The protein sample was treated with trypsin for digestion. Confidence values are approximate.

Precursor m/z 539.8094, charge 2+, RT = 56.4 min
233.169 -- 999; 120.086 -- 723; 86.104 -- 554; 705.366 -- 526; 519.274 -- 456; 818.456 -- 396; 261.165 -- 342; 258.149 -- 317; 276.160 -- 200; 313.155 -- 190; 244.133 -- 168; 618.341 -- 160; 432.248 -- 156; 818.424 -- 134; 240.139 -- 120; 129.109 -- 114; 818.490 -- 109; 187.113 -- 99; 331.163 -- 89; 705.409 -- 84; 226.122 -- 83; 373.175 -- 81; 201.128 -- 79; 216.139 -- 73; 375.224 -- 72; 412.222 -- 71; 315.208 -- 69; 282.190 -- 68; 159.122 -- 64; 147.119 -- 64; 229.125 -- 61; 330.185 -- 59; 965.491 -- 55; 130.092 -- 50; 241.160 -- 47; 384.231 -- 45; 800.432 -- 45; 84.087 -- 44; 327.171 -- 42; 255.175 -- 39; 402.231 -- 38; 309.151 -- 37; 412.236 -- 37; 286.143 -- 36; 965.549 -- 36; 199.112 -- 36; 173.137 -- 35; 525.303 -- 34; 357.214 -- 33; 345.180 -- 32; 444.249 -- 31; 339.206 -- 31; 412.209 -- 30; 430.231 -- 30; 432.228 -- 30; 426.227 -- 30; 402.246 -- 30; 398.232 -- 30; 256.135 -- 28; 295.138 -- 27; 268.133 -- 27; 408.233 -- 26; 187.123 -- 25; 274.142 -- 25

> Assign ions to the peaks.
276.160: y2, 375.224: y3, 432.248: y4, 519.274: y5, 618.341: y6, 705.366: y7, 818.456: y8, 965.549: y9, 261.165: b2, 258.149: y2-H2O, 357.214: y3-H2O, 800.432: y8-H2O, 233.169: a2, 201.128: int(LS), 226.122: int(VSG-H2O), 244.133: int(VSG), 268.133: int(GVE-H2O), 274.142: int(SVS), 286.143: int(GVE), 331.163: int(SVSG), 373.175: int(SGVE)

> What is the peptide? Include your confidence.
LFLSVSGVEK - confident, 99%

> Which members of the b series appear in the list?
b2.